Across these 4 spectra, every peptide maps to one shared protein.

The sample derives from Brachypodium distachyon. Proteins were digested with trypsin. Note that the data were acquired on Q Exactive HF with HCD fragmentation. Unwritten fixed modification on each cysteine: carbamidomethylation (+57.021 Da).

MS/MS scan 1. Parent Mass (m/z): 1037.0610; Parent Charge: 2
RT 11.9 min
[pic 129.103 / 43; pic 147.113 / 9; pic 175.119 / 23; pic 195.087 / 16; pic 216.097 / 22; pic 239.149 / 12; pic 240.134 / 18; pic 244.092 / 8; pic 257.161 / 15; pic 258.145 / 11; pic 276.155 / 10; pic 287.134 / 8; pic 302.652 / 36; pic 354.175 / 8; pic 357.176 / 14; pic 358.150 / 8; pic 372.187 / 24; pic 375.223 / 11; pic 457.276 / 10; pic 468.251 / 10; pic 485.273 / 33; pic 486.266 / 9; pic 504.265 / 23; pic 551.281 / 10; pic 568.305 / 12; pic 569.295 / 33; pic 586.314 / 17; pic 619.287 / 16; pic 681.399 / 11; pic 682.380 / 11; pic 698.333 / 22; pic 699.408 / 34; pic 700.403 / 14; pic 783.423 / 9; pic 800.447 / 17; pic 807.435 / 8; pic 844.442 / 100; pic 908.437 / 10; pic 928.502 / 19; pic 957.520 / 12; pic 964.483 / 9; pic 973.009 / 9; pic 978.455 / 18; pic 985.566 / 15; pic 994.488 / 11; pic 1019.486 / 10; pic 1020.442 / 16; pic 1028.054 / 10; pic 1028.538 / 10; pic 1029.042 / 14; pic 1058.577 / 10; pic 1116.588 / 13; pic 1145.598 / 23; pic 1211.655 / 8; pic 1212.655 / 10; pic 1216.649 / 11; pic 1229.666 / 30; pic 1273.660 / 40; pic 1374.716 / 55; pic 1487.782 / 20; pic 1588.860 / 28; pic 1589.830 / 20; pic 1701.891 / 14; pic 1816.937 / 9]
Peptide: KQDITITGASTLPKDEVEK (confidence 99%)
Fragment assignments: 147.11 (y1), 276.16 (y2), 375.22 (y3), 504.27 (y4), 619.29 (y5), 844.44 (y7), 957.52 (y8), 1058.58 (y9), 1145.60 (y10), 1216.65 (y11), 1273.66 (y12), 1374.72 (y13), 1487.78 (y14), 1588.86 (y15), 1816.94 (y17), 973.01 (y18++), 257.16 (b2), 372.19 (b3), 485.27 (b4), 586.31 (b5), 699.41 (b6), 800.45 (b7), 928.50 (b9), 1116.59 (b11), 1229.67 (b12), 129.10 (y1-H2O), 258.15 (y2-H2O), 964.48 (y18-NH3++), 239.15 (b2-H2O), 240.13 (b2-NH3), 354.18 (b3-H2O), 468.25 (b4-NH3), 568.31 (b5-H2O), 569.30 (b5-NH3), 681.40 (b6-H2O), 682.38 (b6-NH3), 783.42 (b7-NH3), 1211.66 (b12-H2O), 1212.66 (b12-NH3), 457.28 (a4), 1028.05 (precursor-H2O++), 1028.54 (precursor-NH3++), 216.10 (int GAS), 244.09 (int QD), 357.18 (int QDI), 698.33 (int PKDEVE), 1029.04 (precursor-NH3++ isotope)

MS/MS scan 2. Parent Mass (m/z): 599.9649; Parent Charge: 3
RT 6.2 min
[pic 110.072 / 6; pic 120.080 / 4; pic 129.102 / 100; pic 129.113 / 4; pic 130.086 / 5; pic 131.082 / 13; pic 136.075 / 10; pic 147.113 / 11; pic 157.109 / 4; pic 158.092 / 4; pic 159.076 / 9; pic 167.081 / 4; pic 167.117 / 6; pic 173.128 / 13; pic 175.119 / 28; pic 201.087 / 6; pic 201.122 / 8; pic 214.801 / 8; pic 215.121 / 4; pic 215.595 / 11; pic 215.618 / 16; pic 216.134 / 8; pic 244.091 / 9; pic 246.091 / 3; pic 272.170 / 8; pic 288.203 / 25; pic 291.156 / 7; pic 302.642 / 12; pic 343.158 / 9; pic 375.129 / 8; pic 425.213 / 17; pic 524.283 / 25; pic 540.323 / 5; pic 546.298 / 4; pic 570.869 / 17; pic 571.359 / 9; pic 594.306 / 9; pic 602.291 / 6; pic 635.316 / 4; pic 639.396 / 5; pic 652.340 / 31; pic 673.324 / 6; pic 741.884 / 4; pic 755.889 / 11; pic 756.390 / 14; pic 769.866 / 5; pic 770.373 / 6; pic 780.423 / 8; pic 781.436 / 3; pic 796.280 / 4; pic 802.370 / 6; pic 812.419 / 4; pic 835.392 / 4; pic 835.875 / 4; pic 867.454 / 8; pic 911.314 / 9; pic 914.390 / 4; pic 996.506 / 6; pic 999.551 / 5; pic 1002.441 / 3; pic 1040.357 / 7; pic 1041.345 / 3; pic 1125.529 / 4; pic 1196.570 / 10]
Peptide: KMNEVAEESKQVSYR (confidence 99%)
Fragment assignments: 175.12 (y1), 425.21 (y3), 524.28 (y4), 652.34 (y5), 780.42 (y6), 867.45 (y7), 996.51 (y8), 1125.53 (y9), 1196.57 (y10), 769.87 (y13++), 835.39 (y14++), 602.29 (b5), 673.32 (b6), 802.37 (b7), 157.11 (y1-H2O), 158.09 (y1-NH3), 635.32 (y5-NH3), 914.39 (b8-NH3), 343.16 (int NEV), 375.13 (int MNE), 129.11 (imm(R)), 136.08 (imm(Y)), 770.37 (y13++ isotope)

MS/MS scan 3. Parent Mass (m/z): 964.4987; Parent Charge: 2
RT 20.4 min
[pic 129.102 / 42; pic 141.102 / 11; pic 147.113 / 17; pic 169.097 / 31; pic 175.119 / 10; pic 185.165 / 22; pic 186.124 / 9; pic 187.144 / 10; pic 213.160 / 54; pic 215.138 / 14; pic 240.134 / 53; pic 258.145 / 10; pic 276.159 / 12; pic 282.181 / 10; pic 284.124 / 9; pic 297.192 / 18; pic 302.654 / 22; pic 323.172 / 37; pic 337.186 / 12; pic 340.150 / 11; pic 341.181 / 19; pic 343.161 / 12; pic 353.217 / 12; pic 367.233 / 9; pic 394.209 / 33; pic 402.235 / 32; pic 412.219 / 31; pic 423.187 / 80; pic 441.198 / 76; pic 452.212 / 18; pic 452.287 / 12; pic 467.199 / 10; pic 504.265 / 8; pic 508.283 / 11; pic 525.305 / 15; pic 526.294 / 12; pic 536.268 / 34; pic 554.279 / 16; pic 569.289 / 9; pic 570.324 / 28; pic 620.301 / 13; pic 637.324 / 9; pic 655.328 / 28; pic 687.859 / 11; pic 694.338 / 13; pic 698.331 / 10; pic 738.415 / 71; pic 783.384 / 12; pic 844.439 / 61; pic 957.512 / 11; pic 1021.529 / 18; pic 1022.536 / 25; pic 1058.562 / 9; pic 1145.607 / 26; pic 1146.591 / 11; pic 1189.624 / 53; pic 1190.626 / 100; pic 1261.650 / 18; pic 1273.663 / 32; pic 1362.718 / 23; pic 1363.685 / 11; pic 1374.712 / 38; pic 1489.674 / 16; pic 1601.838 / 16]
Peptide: [-17.0265]-QDITITGASTLPKDEVEK (confidence 99%)
Fragment assignments: 147.11 (y1), 276.16 (y2), 504.27 (y4), 844.44 (y7), 957.51 (y8), 1058.56 (y9), 1145.61 (y10), 1273.66 (y12), 1374.71 (y13), 687.86 (y13++), 340.15 (b3), 441.20 (b4), 554.28 (b5), 655.33 (b6), 783.38 (b8), 129.10 (y1-H2O), 258.15 (y2-H2O), 423.19 (b4-H2O), 536.27 (b5-H2O), 694.34 (b7-H2O), 341.18 (int PKD), 569.29 (int PKDEV), 698.33 (int PKDEVE)

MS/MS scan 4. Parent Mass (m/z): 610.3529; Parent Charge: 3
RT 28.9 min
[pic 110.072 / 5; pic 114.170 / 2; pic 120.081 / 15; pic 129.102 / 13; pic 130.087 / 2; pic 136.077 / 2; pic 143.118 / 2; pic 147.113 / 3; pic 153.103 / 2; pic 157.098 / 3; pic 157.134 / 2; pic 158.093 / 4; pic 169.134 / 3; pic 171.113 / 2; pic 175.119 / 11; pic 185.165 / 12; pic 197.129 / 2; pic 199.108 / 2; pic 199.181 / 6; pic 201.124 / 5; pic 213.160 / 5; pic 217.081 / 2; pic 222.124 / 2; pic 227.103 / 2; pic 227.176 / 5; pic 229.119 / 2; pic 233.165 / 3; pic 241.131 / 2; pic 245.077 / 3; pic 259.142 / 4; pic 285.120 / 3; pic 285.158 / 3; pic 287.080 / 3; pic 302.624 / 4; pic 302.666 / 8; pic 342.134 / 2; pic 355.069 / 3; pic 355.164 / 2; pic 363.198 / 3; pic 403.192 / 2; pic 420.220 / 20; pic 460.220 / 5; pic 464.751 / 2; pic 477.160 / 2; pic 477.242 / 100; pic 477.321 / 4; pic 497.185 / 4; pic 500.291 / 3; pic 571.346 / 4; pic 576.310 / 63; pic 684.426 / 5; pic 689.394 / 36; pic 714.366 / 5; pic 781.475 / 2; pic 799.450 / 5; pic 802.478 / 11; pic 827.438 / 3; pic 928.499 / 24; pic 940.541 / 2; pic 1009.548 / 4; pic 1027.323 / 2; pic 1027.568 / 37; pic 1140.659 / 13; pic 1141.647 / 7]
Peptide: LSLKEIDEVILVGGSTR (confidence 99%)
Fragment assignments: 175.12 (y1), 363.20 (y3), 420.22 (y4), 477.24 (y5), 576.31 (y6), 689.39 (y7), 802.48 (y8), 201.12 (b2), 571.35 (b5), 684.43 (b6), 799.45 (b7), 928.50 (b8), 464.75 (b8++), 1027.57 (b9), 1140.66 (b10), 158.09 (y1-NH3), 259.14 (y2-NH3), 403.19 (y4-NH3), 1009.55 (b9-H2O), 129.10 (int VG-CO), 157.10 (int VG), 185.17 (int VI-CO), 199.18 (int IL-CO), 213.16 (int VI), 217.08 (int DE-CO), 227.18 (int IL), 229.12 (int ID), 245.08 (int DE)

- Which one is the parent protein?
  Uncharacterized protein (LOC100825296, I1HKJ4).

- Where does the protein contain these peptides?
  KMNEVAEESKQVSYR (121-135), LSLKEIDEVILVGGSTR (369-385), KQDITITGASTLPKDEVEK (536-554), QDITITGASTLPKDEVEK (537-554).

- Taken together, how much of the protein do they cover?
  The sequence coverage is 51 of 684 residues, equal to 7%.